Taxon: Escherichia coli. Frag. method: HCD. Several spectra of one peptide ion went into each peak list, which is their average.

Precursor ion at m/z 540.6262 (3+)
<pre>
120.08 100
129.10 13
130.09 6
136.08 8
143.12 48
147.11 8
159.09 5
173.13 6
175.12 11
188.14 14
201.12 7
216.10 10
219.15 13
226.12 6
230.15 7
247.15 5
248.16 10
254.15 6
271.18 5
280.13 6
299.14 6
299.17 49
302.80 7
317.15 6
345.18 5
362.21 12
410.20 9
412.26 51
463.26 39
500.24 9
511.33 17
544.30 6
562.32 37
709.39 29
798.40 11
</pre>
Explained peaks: 147.11 y1, 248.16 y2, 362.21 y3, 463.26 y4, 562.32 y5, 709.39 y6, 299.17 b2, 412.26 b3, 511.33 b4, 798.40 b7, 129.10 y1-H2O, 130.09 y1-NH3, 230.15 y2-H2O, 345.18 y3-NH3, 143.12 a1, 271.18 a2, 173.13 int VT-CO, 201.12 int VT, 216.10 int TN, 219.15 int FV-CO, 247.15 int FV, 299.14 int TNT-H2O, 317.15 int TNT, 120.08 immonium F
Sequence: [Carbamidomethyl]-IQLVGDDLFVTNTK (0.99)
Mods: carbamidomethylation on the N-terminus | Molecular formula: C72H118N18O24 | Calculated mass: 1618.8566 Da | Explained intensity: 85% | From protein: Enolase (eno, P0A6P9) | Stretches of unproven order: I1-Q2, G5-D7